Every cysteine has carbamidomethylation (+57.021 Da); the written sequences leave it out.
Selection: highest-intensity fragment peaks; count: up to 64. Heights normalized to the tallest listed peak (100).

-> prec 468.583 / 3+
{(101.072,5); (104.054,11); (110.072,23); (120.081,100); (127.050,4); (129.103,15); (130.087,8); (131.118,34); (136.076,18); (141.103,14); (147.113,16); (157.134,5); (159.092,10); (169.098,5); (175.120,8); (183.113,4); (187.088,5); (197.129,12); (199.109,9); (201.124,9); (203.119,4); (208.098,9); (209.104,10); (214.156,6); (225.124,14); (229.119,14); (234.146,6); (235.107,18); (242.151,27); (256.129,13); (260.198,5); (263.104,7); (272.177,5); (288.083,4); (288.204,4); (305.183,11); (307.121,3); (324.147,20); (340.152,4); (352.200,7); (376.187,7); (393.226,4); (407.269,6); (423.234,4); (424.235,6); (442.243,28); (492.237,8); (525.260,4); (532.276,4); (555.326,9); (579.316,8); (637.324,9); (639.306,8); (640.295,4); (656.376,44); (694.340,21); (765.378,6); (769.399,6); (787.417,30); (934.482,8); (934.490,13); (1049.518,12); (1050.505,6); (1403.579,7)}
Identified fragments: Imm-F 120.081; y6 656.376; y7 787.417; y4 442.243; b2 242.151; Imm-H 110.072; DF-CO internal 235.107; y1 147.113; y1-H2O 129.103; b2-NH3 225.124; LD internal 229.119; y9 1049.518; Imm-M 104.054; y3 305.183; HA internal 209.104; y5 555.326; LD-CO internal 201.124; y11-NH3(2+) 637.324; y8 934.482; y1-NH3 130.087; LDF internal 376.187; DF internal 263.104; TIH internal 352.200; a2 214.156; y2 234.146; y7-H2O 769.399; y4-H2O 424.235; Imm-Q 101.072; y9(2+) 525.260; TIHA internal 423.234
Top candidate: LQLDFMTIHASK
Certainty: 99%
PTMs: none
Molecular formula: C63H102N16O18S
Theoretical neutral mass: 1402.7279 Da
Neutral mass: 1402.727 Da
Residues whose order the peaks leave open: L1-Q2

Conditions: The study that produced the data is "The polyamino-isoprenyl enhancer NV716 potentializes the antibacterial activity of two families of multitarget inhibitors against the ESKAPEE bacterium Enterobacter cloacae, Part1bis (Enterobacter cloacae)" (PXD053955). Sample: Enterobacter cloacae. Proteolysis: trypsin. The mass spectrometer used for acquisition was Q Exactive Plus. Note that fragments of known charge are reported as if singly charged.